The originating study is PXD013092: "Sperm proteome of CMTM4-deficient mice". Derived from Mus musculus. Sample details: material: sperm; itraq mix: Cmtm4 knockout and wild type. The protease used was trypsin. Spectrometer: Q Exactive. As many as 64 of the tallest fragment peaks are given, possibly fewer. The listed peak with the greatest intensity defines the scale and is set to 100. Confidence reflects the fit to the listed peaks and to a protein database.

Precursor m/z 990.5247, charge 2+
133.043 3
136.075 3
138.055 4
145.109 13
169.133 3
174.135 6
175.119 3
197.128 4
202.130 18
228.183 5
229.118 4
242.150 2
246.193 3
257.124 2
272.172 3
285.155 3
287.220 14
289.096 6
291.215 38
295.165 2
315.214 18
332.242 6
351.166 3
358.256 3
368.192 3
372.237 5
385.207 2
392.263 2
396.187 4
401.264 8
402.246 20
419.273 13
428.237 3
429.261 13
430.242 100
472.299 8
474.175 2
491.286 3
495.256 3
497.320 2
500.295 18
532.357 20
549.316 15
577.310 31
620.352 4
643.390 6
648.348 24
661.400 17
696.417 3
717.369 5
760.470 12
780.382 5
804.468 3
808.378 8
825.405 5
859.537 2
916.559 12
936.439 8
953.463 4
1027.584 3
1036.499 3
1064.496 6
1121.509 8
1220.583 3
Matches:
1. [iTRAQ4plex]-GLDFAC[Carbamidomethyl]QQGVVELQK[iTRAQ4plex] [0.99]
Molecular formula: C81[13C]6H142N22[15N]2O26S; Bonds covered: 14 of 14; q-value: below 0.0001; Order not shown by the fragments: none
Ion assignments:
430.24	b3
291.22	y1
577.31	b4
648.35	b5
532.36	y3
402.25	a3
315.21	b2
202.13	b1
661.40	y4
549.32	a4
287.22	a2
145.11	intact tag
419.27	y2
760.47	y5
916.56	y7
401.26	y2-H2O
808.38	b6
936.44	b7
1121.51	b9
174.14	a1
1064.50	b8
289.10	internal C[Carbamidomethyl]Q
643.39	y4-H2O
780.38	a6
620.35	a5
229.12	internal LD
285.16	internal QGV
133.04	C(cam) immonium
1220.58	b10
1027.58	y8-NH3
1036.50	a8
257.12	internal QQ
859.54	y6
474.18	internal C[Carbamidomethyl]QQG
242.15	internal LQ
385.21	internal GVVE